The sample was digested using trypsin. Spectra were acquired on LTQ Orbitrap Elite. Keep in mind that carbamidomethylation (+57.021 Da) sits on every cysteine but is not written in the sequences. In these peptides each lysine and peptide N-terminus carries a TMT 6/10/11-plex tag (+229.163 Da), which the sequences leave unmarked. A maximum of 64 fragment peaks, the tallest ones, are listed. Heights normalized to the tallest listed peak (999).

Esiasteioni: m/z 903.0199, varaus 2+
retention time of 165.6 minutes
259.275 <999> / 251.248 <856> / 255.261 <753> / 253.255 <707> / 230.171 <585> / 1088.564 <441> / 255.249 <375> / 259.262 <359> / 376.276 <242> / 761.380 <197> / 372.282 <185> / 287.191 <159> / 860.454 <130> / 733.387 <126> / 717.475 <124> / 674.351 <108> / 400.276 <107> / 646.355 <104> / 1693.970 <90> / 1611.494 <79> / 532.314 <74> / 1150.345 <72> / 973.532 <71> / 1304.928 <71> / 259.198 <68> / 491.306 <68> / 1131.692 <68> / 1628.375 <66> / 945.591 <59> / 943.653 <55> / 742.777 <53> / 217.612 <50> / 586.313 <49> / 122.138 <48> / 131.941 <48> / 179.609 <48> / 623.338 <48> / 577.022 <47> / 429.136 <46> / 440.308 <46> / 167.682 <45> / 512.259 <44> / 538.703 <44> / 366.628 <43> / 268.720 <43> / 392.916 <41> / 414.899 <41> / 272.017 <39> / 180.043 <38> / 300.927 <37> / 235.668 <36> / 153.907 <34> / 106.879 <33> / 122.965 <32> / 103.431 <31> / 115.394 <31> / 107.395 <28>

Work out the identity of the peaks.
376.276 (y1) | 491.306 (y2) | 717.475 (y4) | 945.591 (y6) | 1131.692 (y8) | 287.191 (b1) | 400.276 (b2) | 674.351 (b4) | 761.380 (b5) | 860.454 (b6) | 973.532 (b7) | 1088.564 (b8) | 259.198 (a1) | 372.282 (a2) | 532.314 (a3) | 646.355 (a4) | 733.387 (a5) | 230.171 (intact tag)

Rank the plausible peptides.
1. GICNSVLDILDK, very strong